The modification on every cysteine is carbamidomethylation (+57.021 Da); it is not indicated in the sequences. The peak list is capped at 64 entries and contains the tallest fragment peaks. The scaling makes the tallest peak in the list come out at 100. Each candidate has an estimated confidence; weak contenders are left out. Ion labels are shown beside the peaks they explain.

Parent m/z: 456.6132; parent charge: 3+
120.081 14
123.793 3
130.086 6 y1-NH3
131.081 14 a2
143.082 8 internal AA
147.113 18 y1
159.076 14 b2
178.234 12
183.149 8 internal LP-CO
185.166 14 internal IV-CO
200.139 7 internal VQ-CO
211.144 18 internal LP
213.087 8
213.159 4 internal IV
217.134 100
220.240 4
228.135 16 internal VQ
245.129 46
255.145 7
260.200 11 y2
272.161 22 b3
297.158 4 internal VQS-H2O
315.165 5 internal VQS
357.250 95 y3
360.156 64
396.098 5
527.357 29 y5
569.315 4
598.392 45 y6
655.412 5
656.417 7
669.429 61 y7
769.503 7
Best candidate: SAIVQSIAAGLPLK, almost certain, 99%
Elemental formula: C62H110N16O18
Calculated mass: 1366.8184 Da
Explained intensity: 58%
Stretches of unproven order: S1-A2, V4-I7, G10-L11

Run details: Species listed for the study: Spodoptera frugiperda and Trichoplusia ni. Sample details: strain: High Five; material: cells; extract: tryptic peptides, high pH reversed-phase prefractionated; method: MaxQuant Andromeda peak list, HCD FTMS. The digesting enzyme was trypsin. Charge deconvolution was applied to those fragments whose charge was readable.